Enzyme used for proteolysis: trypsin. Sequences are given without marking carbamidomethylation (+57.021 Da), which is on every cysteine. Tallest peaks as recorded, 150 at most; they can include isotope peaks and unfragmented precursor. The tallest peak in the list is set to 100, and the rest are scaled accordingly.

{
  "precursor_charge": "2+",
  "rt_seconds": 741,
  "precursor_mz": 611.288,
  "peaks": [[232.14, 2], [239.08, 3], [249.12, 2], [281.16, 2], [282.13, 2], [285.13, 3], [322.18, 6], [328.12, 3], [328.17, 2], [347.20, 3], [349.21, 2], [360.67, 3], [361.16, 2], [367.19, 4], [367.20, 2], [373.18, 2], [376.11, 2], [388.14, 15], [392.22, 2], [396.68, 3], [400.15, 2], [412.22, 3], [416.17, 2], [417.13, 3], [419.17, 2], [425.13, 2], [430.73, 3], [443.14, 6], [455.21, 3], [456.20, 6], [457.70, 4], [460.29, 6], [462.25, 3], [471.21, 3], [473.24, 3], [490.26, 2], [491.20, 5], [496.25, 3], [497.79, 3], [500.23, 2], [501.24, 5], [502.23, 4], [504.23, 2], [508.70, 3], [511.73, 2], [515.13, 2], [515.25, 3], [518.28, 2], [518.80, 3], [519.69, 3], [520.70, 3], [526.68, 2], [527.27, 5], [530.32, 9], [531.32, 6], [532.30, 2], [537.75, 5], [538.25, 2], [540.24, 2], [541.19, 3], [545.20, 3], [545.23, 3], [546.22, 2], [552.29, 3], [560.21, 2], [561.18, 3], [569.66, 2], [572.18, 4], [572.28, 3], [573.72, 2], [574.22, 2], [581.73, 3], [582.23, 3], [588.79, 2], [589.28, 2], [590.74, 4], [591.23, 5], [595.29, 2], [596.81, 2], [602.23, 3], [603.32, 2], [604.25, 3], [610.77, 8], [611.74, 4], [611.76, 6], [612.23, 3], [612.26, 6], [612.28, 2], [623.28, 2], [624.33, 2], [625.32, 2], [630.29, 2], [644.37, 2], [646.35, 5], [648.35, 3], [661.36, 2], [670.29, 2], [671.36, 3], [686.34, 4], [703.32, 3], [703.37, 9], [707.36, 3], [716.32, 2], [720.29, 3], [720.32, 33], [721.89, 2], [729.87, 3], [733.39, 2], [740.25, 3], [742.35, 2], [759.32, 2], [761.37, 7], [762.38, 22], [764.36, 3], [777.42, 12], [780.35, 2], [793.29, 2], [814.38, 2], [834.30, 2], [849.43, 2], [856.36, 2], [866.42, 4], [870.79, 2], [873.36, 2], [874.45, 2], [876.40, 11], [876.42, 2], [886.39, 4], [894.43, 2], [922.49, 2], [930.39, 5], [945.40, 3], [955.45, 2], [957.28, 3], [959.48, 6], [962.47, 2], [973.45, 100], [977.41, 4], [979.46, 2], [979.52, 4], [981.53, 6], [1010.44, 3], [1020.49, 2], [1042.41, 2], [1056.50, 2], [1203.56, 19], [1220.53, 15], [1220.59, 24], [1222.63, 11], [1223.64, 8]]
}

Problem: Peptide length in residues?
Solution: Number of residues: 11.

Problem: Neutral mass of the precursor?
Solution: M = (m/z − 1.00728) × 2 = 1220.561 Da.

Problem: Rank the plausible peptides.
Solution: FTPDDDALATR (prob. 99%)

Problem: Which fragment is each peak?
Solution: 249.12 [b2], 328.12 [PDD internal], 347.20 [y3], 417.13 [DDDA internal], 443.14 [PDDD internal], 460.29 [y4], 537.75 [y10^2], 538.25 [y10^2 isotope], 646.35 [y6], 761.37 [y7], 876.40 [y8], 973.45 [y9], 1056.50 [y10-H2O]

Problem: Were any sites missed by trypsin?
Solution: No, none.